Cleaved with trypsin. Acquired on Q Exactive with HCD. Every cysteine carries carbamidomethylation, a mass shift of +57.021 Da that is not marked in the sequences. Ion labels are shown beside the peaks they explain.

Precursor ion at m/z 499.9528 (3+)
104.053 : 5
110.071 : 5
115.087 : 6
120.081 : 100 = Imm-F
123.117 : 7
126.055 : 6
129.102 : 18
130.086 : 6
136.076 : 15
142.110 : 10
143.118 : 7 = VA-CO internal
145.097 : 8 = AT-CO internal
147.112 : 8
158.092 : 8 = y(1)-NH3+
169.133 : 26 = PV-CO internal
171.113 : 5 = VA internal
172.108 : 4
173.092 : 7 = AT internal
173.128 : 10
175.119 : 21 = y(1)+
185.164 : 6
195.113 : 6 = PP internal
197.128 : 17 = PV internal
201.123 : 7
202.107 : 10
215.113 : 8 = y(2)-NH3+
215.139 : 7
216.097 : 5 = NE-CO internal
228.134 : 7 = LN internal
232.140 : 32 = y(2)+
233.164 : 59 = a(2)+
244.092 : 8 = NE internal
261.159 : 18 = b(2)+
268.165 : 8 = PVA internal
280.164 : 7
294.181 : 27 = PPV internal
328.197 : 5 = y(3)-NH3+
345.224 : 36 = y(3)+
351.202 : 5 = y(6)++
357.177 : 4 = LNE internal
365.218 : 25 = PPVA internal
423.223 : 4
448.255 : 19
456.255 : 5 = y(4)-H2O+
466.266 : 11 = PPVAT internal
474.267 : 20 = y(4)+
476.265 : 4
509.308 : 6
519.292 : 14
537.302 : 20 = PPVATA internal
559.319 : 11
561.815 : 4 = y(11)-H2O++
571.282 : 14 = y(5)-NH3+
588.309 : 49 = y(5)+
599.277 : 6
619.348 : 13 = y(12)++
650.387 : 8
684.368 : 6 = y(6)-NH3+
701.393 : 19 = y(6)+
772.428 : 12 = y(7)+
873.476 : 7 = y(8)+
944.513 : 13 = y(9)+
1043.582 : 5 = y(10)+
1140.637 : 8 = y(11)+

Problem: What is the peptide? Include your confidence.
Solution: LFPPVATALNEIGR
Match confidence: firm